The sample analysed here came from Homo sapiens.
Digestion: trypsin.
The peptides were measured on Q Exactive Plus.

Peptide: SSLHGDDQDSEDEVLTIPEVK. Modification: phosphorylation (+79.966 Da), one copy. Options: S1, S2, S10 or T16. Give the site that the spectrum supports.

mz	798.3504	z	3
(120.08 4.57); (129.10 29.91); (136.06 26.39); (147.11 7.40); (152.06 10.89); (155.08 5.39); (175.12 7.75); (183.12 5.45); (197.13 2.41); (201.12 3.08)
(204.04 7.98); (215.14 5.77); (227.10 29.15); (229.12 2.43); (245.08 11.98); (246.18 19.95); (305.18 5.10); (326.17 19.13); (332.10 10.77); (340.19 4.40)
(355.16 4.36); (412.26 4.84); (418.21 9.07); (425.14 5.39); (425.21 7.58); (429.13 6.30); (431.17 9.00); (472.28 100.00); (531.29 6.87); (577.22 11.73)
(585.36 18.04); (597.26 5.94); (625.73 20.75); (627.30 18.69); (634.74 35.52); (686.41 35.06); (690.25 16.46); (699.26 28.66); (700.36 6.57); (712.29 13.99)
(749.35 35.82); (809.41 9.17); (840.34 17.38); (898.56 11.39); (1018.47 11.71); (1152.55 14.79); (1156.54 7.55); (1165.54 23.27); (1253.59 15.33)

The site turns out to be S10: SSLHGDDQDS(ph)EDEVLTIPEVK. The evidence from y6 at 686.41 and y8 at 898.56 fits S10 and not T16. The ion evidence from b4 at 425.21, b7 at 712.29 and b8 at 840.34 matches a modified S10 and not a modification on S2. The modification must be on S10, not on S1, to fit b4 at 425.21, b7 at 712.29 and b8 at 840.34.

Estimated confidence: 99%
Assignments: 129.10 = y1-H2O | 147.11 = y1 | 197.13 = internal LT-H2O | 201.12 = internal SL | 215.14 = internal LT | 229.12 = internal EV | 245.08 = internal ED | 246.18 = y2 | 326.17 = internal PEV | 340.19 = internal IPE | 425.21 = b4 | 472.28 = y4 | 577.22 = b11-H3PO4^2+ | 585.36 = y5 | 597.26 = b6 | 634.74 = b12-H3PO4^2+ | 686.41 = y6 | 699.26 = b13-H3PO4^2+ | 712.29 = b7 | 840.34 = b8 | 898.56 = y8